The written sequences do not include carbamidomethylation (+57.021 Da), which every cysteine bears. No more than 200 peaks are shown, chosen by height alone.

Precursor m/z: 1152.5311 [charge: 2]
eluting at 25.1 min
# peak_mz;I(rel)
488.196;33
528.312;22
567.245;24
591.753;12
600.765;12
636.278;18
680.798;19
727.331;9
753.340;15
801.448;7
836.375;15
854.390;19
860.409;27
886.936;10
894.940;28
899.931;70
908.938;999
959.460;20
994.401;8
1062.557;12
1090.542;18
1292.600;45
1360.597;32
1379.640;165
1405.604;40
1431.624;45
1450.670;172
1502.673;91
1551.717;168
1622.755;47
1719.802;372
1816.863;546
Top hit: AAEDTPPATASSDS[Formyl]SSTTAAAAPAK
Confidence in the match: speculative, 10%
Other contenders: AAEDTPPATASSDSS[Formyl]STTAAAAPAK (speculative, 10%); AAEDTPPATASSDSSS[Formyl]TTAAAAPAK (speculative, 10%); something unlisted (fair, 70%)
Same sequence; the site is what is uncertain.
Fragment ions under the best match: 488.196 -> b5; 528.312 -> y6; 567.245 -> b6-H2O; 753.340 -> b8; 801.448 -> y9; 836.375 -> b9-H2O; 854.390 -> b9; 860.409 -> y19^2+; 899.931 -> y20-H2O^2+; 908.938 -> y20^2+; 959.460 -> y21^2+; 1090.542 -> y12; 1292.600 -> y14; 1379.640 -> y15; 1450.670 -> y16; 1551.717 -> y17; 1622.755 -> y18; 1719.802 -> y19; 1816.863 -> y20

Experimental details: Biological source: Arabidopsis thaliana. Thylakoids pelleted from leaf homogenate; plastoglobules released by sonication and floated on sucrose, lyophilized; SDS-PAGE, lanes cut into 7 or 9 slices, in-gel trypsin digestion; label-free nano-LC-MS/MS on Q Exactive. Conditions of this sample: strain: Col-0; time: 2.5 weeks growth; medium: soil, 16 hour photoperiod. The protein sample was treated with trypsin for digestion. What were the spectra measured on? Q Exactive.